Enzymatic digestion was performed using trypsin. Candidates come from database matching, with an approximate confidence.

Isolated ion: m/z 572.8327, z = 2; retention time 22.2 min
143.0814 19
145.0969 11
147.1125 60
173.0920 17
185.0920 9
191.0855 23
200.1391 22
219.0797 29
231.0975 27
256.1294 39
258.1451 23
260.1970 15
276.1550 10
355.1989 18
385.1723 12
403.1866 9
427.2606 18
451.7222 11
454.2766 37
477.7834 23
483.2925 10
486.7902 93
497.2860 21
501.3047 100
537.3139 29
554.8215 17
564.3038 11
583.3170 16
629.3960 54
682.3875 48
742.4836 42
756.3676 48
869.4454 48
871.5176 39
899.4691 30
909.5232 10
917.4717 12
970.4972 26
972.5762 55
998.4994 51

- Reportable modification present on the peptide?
  No modifications to list.

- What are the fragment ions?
  147.1125 = y1 +K | 501.3047 = y5 | 629.3960 = y6 +K | 742.4836 = y7 +L | 871.5176 = y8 +E | 972.5762 = y9 +T | 486.7902 = y9^2+ | 537.3139 = y10^2+ +T | 173.0920 = b2 +AT | 403.1866 = b4 +TE | 899.4691 = b9 | 483.2925 = y5-18 | 427.2606 = y8-18^2+ | 477.7834 = y9-18^2+ | 256.1294 = b3-18 | 385.1723 = b4-18 | 145.0969 = a2 | 185.0920 = int. PS | 231.0975 = int. TE | 258.1451 = int. SAV | 355.1989 = int. PSAV

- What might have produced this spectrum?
    ATTELKPSAVK (almost certain, 99%)

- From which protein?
  (thale cress) hypothetical protein (AT9943_LOCUS9299, A0A7G2EFV0), residues 2 to 12 (shared; other genes: 2).